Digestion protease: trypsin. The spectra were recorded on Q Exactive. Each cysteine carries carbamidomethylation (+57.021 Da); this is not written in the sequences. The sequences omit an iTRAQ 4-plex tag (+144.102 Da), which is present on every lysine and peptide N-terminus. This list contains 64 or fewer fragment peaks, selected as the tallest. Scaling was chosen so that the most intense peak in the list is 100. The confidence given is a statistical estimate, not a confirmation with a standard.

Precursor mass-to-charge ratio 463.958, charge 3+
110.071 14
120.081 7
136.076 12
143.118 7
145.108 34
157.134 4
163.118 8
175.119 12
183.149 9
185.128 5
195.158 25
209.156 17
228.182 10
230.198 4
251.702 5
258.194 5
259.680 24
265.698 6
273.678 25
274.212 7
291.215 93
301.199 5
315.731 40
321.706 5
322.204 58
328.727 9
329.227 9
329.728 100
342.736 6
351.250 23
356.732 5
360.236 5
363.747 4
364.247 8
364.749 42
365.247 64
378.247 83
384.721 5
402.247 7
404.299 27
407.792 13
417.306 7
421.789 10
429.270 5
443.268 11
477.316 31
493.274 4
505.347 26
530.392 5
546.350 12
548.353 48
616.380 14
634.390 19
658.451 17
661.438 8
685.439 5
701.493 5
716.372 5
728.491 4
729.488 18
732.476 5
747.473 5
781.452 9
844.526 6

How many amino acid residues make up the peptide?
It contains 8 residues.

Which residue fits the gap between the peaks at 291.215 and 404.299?
The difference is 113.084, which corresponds to leucine or isoleucine (L/I), residue mass 113.084.

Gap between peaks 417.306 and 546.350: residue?
Delta = 129.044; match: glutamate (E) (residue mass 129.043).

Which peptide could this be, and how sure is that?
KEPLETLK (0.99)

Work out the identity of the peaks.
y1 = 291.215; b3^2 = 322.204; intact tag = 145.108; y2 = 404.299; y3 = 505.347; b2^2 = 273.678; y4 = 634.390; b1^2 = 209.156; y4-H2O = 616.380; b2 = 546.350; b5^2 = 443.268; b1 = 417.306; y6 = 844.526; y5 = 747.473